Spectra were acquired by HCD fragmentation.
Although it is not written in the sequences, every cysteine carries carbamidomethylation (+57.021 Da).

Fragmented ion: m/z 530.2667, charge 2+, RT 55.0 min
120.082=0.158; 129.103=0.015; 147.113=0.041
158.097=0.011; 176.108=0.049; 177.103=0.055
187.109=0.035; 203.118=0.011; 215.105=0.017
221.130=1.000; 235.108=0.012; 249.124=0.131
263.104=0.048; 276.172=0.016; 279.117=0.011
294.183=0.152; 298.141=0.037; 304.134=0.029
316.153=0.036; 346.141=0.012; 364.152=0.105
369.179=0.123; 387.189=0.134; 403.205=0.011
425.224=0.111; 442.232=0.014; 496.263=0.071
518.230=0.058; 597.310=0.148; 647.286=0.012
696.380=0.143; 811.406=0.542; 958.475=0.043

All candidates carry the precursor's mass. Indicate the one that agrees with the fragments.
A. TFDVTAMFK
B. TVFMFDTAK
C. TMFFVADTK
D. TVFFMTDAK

Candidate A. Matched ions (b and y): 10 for A, 2 for B, 2 for C and 2 for D.

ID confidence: high
Assigned peaks: [(221.13, "a2"), (811.41, "y7"), (120.08, "imm F"), (294.18, "y2"), (597.31, "y5"), (696.38, "y6"), (387.19, "int. DVTA"), (249.12, "b2"), (425.22, "y3"), (364.15, "b3"), (496.26, "y4"), (263.10, "int. FD"), (958.48, "y8"), (147.11, "y1"), (298.14, "int. DVT-H2O"), (316.15, "int. DVT"), (187.11, "int. DV-CO"), (304.13, "int. TAM"), (215.11, "int. DV"), (276.17, "y2-H2O"), (129.10, "y1-H2O"), (346.14, "b3-H2O"), (235.11, "int. FD-CO"), (279.12, "int. MF"), (403.21, "int. VTAM")]